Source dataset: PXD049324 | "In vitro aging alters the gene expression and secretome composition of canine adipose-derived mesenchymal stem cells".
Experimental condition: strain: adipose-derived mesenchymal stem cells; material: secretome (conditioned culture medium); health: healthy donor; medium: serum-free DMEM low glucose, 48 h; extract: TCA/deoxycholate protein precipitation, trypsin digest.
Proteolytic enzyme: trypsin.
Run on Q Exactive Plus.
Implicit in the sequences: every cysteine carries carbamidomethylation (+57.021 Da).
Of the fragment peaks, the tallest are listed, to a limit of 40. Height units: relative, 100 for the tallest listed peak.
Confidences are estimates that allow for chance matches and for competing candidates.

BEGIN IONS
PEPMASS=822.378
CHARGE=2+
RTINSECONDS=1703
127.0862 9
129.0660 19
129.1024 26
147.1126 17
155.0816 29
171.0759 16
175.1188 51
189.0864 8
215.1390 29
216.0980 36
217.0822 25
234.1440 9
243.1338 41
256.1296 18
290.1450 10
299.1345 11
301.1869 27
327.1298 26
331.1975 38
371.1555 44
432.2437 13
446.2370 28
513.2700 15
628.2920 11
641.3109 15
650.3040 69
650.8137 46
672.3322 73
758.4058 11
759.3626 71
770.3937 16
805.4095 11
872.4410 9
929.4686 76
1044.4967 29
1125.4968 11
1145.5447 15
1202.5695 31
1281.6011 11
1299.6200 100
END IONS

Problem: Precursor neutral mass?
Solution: Mass (neutral) 1642.741 Da, computed as (m/z − 1.00728) × 2.

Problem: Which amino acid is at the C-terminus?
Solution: Arginine, written R.

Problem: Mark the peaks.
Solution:
* 175.1188 = y1 +R
* 290.1450 = y2 +D
* 446.2370 = y4 +GV
* 672.3322 = y6 +PE
* 759.3626 = y7 +S
* 872.4410 = y8 +L
* 929.4686 = y9 +G
* 1044.4967 = y10 +D
* 1145.5447 = y11 +T
* 1202.5695 = y12 +G
* 1299.6200 = y13 +P
* 129.0660 = b2 +GA
* 216.0980 = b3 +S
* 1281.6011 = y13-H2O
* 641.3109 = y13-H2O++
* 327.1298 = b4-H2O
* 127.0862 = internal PG-CO
* 155.0816 = internal PG
* 189.0864 = internal SE-CO
* 217.0822 = internal SE
* 256.1296 = internal PGT
* 371.1555 = internal SEPG

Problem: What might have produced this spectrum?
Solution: GASEPGTDGLSPEGVDR [secure]